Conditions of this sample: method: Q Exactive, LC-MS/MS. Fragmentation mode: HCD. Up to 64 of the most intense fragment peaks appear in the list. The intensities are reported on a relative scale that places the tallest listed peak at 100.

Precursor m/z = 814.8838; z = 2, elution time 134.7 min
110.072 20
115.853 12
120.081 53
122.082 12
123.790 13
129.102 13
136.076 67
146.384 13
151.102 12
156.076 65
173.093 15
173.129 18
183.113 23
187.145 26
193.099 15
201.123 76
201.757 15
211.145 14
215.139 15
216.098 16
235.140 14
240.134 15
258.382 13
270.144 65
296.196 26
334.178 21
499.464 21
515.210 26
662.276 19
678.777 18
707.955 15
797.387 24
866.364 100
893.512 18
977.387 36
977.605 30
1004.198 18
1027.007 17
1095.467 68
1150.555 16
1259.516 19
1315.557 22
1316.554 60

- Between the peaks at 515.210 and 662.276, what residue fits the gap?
  The match is phenylalanine (F): gap 147.066, residue mass 147.068.

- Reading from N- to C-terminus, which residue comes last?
  Residue: histidine (H).

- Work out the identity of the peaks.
  - 110.072: Imm-H
- 120.081: Imm-F
- 136.076: Imm-Y
- 156.076: y1
- 173.129: a2
- 183.113: b2-H2O
- 187.145: internal TL-CO
- 201.123: b2
- 215.139: internal TL
- 296.196: b3-H2O
- 334.178: internal LGY
- 515.210: y4
- 662.276: y5
- 866.364: y7
- 1095.467: y9
- 1315.557: y11

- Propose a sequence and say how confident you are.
  VTLGYTQGFFETEH
Est. probability: 99%

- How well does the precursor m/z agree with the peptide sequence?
  Computed m/z 814.8832, giving +0.7 ppm error.

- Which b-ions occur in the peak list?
  b2.